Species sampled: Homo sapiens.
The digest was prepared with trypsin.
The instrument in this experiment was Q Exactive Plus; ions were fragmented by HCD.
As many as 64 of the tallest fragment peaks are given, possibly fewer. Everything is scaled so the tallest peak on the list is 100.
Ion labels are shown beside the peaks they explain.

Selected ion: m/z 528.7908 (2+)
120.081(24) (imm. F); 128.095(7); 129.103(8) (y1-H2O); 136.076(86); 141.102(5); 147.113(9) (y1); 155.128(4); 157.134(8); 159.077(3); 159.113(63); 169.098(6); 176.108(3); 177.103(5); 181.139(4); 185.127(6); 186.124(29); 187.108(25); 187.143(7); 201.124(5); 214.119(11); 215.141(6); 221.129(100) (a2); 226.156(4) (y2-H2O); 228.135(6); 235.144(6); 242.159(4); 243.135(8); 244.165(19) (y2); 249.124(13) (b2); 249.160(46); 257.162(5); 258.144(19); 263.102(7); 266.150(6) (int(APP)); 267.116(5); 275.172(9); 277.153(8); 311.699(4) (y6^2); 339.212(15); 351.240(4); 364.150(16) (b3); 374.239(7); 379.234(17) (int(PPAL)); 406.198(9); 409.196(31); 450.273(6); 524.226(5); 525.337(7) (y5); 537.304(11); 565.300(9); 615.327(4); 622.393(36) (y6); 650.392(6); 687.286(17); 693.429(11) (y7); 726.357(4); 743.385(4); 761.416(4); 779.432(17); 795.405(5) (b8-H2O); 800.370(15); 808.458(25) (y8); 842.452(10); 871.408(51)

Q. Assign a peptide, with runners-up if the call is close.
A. TFDAPPALPK, confident

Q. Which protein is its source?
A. Securin (PTTG1, O95997), residues 49 to 58.

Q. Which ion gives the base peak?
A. The peak at m/z 221.129 is assigned to a2, which represents the first 2 residues (TF), charge 1+, minus CO.